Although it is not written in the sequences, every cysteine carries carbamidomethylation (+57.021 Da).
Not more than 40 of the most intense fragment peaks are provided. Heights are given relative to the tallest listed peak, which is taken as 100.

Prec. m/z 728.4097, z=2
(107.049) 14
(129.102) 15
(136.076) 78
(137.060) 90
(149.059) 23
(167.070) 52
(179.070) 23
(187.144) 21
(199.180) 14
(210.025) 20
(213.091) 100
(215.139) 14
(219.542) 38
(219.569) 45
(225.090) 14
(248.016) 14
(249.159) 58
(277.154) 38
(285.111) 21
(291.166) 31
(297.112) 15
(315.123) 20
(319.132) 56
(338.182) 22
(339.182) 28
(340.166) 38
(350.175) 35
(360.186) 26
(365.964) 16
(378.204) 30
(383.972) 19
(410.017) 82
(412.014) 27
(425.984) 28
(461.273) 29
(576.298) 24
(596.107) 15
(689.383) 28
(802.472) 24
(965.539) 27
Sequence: IYTLYIIDGISGK, probability 99%
Mass error: +1.9 ppm; Intensity explained: 31%; Backbone bonds with an ion: 8 of 12; Taxon: Plasmodium falciparum
Labelled peaks: Imm-Y at 136.076; a2+ at 249.159; b2+ at 277.154; y3+ at 291.166; b3+ at 378.204; y5+ at 461.273; y7+ at 689.383; y9+ at 965.539; b3-H2O+ at 360.186; y8+ at 802.472; y6+ at 576.298; y1-H2O+ at 129.102

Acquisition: Biological source: Plasmodium falciparum 3D7. Sample conditions: genotype: episomal PfRbx1-myc expression; treatment: Myc-Trap immunoprecipitation; extract: anti-Myc immunoprecipitate eluate. The digest was prepared with trypsin. Which instrument and fragmentation? Q Exactive HF and HCD.